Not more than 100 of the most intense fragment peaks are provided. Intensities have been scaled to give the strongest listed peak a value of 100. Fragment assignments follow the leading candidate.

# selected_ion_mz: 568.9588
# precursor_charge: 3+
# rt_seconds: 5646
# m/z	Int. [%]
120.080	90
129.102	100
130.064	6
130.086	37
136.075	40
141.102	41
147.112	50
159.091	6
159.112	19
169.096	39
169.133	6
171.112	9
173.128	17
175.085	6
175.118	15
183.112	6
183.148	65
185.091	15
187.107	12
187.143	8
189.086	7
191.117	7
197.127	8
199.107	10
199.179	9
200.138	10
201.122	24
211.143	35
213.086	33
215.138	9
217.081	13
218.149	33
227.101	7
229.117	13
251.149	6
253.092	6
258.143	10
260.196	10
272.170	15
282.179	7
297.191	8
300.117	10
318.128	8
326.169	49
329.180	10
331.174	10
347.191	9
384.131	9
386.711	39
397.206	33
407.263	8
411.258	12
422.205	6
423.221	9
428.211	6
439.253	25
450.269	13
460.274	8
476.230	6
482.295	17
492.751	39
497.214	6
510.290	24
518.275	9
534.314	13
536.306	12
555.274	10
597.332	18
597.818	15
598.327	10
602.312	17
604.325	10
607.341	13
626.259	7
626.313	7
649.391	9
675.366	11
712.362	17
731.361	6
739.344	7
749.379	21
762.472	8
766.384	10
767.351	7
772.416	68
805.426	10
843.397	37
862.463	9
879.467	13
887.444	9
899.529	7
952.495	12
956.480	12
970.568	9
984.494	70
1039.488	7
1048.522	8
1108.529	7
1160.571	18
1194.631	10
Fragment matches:
mz,ion
147.112,y_1 +K
218.149,y_2 +A
347.191,y_3 +E
460.274,y_4 +L
597.332,y_5 +H
712.362,y_6 +D
843.397,y_7 +M
422.205,y_7++
956.480,y_8 +I
1160.571,y_10 +GF
602.312,b_6
749.379,b_7 +F
862.463,b_8 +I
1108.529,b_10 +MD
129.102,y_1-H2O
130.086,y_1-NH3
200.138,y_2-H2O
201.122,y_2-NH3
329.180,y_3-H2O
199.107,b_2-NH3
428.211,b_4-H2O
423.221,b_8-NH3++
258.143,internal TVG
300.117,internal SET-H2O
318.128,internal SET
384.131,internal MDH
497.214,internal IMDH
120.080,imm F
Likeliest peptide: KSETVGFIMDHLEAK - 99%
PTMs: none
Monoisotopic mass: 1703.8553 Da
Error: -0.4 ppm
Taxon: Sparus aurata
Likely co-fragmented peptide: APLDIPIPDPAKEEAK, 3+, precursor 568.65. Ions: b_2 169.096, b_3 282.179, b_4 397.206, y_4 476.230, b_5 510.290, y_5 604.325, b_6 607.341, y_6 675.366, y_7 772.416, y_8 887.444, y_9 984.494, y_11 1194.631

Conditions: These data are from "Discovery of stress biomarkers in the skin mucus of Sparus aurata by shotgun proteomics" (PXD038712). Species of origin: Sparus aurata. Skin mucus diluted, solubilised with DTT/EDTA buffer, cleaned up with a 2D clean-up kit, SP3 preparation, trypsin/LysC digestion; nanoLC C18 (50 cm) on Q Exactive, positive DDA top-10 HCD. Recorded for this sample: material: skin mucus; treatment: hypoxia. The peptides come from proteins digested with trypsin. Instrument of acquisition: Q Exactive.